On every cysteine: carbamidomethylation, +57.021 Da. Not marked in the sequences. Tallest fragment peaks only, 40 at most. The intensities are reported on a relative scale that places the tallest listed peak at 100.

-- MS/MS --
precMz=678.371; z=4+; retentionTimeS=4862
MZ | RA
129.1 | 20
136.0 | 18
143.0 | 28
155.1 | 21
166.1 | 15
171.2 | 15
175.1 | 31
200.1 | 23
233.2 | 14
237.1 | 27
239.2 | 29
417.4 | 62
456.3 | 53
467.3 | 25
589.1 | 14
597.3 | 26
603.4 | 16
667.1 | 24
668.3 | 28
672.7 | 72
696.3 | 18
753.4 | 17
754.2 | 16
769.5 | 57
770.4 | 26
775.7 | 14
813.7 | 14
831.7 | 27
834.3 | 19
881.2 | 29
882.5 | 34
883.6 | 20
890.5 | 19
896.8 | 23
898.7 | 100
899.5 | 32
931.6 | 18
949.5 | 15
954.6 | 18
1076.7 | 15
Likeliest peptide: QAADNDVHVVGVSSLAAGHLTLVPALR
Probability correct: 90%
Mods: none; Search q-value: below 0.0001; From protein: Probable methylmalonyl-CoA mutase large subunit (MSMEG_3159, A0QX36); Location: 663-689; Neutral mass: 2709.455 Da
Assigned peaks:
175.1: y_1
200.1: b_2
456.3: y_4
597.3: b_6-18
603.4: b_12^2
668.3: y_6
696.3: b_7-18
753.4: y_15^2
769.5: y_7
770.4: y_7 isotope
831.7: y_17^2
834.3: b_8-17
881.2: y_18^2
882.5: y_8
883.6: y_8 isotope
1076.7: y_10

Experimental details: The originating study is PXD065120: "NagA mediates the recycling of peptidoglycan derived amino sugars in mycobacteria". The sample analysed here came from Mycolicibacterium smegmatis. The digestion used trypsin. Instrument: Orbitrap Fusion. Fragment masses are of low resolution, good to about 0.5 m/z.